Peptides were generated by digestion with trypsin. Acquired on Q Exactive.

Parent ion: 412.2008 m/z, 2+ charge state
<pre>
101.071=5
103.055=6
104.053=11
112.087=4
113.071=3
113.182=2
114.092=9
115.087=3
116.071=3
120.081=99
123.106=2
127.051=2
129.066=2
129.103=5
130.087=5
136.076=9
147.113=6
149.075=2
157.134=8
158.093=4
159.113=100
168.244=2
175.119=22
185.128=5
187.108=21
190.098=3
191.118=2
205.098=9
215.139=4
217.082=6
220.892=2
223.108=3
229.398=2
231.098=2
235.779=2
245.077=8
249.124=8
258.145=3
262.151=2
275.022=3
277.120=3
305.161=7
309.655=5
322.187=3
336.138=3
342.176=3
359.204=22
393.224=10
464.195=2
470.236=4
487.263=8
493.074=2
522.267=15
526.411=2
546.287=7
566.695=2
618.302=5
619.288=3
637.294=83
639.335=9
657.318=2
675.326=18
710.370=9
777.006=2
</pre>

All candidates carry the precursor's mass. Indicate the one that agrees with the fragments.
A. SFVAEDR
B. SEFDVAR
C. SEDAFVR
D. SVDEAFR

D

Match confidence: 90%
What each peak is: 175.119 = y1 | 322.187 = y2 | 393.224 = y3 | 522.267 = y4 | 637.294 = y5 | 187.108 = b2 | 158.093 = y1-NH3 | 305.161 = y2-NH3 | 619.288 = y5-H2O | 159.113 = a2 | 217.082 = internal DE-CO | 245.077 = internal DE | 112.087 = imm(R-NH3) | 120.081 = imm(F)
Probable co-eluting peptide: FGMQPSR, 2+, precursor 411.70. Ions: 205.098 = b2 | 262.151 = y2 | 336.138 = b3 | 359.204 = y3 | 464.195 = b4 | 487.263 = y4 | 618.302 = y5 | 675.326 = y6